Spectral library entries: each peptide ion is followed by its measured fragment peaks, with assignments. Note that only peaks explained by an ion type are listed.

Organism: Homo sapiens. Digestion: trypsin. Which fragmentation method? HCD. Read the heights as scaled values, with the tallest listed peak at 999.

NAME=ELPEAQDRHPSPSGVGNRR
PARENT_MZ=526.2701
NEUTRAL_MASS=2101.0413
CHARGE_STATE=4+
#Peak m/z|Relative|annotation
110.072|29|imm. H
129.103|21|int GV-CO
157.098|25|int GV
175.120|78|y1
185.093|19|int PS
199.109|41|int PE-CO
215.140|427|a2
227.104|79|int PE
243.134|29|b2
342.854|69|y10+++
421.736|119|y8++
440.574|64|y12+++
440.907|69|y12+++ isotope
465.252|27|y9++
465.738|914|y17++++
465.989|771|y17++++ isotope
478.917|20|y13+++
513.776|106|y10++
514.277|107|y10++ isotope
521.602|56|y14+++
521.766|175|parent-H2O++++
522.018|139|parent-NH3++++
545.282|261|y15+++
582.300|94|y11++
588.297|230|y16+++
620.648|999|y17+++
658.350|20|y18+++
660.361|60|y12++
708.861|45|y13-H2O++
709.355|50|y13-NH3++
773.385|27|y14-NH3++
808.911|24|y15-NH3++
Confidence: 99%